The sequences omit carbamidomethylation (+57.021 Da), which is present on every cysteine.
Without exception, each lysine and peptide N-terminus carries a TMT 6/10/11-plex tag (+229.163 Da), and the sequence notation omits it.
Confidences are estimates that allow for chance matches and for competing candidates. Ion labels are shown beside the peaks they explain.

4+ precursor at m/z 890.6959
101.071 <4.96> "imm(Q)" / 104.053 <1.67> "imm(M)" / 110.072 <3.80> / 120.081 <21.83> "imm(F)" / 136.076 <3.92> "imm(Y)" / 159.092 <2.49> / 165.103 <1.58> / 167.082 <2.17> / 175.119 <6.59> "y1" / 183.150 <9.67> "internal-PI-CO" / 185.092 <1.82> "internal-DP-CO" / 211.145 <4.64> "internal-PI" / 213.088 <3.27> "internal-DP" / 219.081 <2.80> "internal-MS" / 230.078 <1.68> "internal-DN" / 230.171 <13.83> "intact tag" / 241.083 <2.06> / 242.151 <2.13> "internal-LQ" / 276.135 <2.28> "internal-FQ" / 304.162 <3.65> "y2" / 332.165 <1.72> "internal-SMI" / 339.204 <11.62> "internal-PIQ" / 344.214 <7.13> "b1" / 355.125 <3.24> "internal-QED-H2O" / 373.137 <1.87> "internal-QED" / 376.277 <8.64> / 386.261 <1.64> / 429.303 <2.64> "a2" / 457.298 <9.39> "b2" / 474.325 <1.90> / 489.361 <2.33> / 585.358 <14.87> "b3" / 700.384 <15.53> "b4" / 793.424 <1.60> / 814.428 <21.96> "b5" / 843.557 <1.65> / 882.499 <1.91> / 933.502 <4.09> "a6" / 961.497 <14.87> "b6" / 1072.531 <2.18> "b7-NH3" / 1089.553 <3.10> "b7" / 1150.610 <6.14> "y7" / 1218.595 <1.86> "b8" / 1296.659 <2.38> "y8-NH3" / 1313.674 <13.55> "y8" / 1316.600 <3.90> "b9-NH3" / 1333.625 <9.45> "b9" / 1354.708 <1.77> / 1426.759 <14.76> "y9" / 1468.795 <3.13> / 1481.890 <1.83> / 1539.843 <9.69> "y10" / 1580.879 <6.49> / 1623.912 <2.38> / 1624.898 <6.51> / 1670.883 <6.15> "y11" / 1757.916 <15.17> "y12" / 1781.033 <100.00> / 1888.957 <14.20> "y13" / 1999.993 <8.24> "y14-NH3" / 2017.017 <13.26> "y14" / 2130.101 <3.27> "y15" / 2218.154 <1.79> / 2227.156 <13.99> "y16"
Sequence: NLQDNFQEDPIQMSMIIYSCLKEER
Assignment confidence: near certain
Modifications: only the fixed ones
Elemental formula: C148[13C]8H249N37[15N]2O49S3
Calculated monoisotopic mass: 3558.7563 Da
Precursor error: -0.5 ppm
Bond coverage: 20 of 24
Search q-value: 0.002
Species: Homo sapiens
Residues the ladder does not order: S19-E23

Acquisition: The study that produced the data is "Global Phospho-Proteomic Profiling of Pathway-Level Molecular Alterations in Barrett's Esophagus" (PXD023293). Sample: Homo sapiens. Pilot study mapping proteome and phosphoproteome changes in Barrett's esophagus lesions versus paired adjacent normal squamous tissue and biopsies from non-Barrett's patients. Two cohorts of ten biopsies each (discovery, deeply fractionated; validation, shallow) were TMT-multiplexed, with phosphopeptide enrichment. Conditions of this sample: material: esophageal biopsy; multiplexed: Barrett's esophagus, paired adjacent normal and non-Barrett's control biopsies. enzyme=trypsin. MS used: Q Exactive HF-X. The software merged each recognised isotope cluster into one peak at charge 1.